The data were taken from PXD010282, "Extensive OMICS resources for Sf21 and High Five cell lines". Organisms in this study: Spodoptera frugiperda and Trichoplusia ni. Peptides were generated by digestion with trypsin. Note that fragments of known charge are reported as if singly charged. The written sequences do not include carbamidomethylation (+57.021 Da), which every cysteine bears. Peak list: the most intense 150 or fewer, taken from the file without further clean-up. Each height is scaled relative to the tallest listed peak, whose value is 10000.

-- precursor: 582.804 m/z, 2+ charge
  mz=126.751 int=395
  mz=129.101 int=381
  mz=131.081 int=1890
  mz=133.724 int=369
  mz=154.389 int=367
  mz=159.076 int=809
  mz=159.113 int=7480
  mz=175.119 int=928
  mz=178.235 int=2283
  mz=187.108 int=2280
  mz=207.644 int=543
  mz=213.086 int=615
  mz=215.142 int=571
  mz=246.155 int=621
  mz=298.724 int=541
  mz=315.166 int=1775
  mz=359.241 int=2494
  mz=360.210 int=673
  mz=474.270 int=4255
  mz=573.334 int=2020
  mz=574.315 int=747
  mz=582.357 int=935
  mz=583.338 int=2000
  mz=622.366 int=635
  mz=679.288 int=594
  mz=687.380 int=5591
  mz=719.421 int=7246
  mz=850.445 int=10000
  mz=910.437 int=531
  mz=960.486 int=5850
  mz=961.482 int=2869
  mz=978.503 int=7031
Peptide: SVQYNVDIAR
ID confidence: 0.99
Intensity explained: 71%; Bonds covered: 8 of 9; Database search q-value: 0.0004; Observed mass: 1163.593 Da; Order taken from the database: S1-V2
Fragment assignments: 159.113 a2, 175.119 y1, 187.108 b2, 246.155 y2, 315.166 b3, 359.241 y3, 474.270 y4, 573.334 y5, 687.380 y6, 850.445 y7, 960.486 y8-H2O, 961.482 y8-H2O iso1, 978.503 y8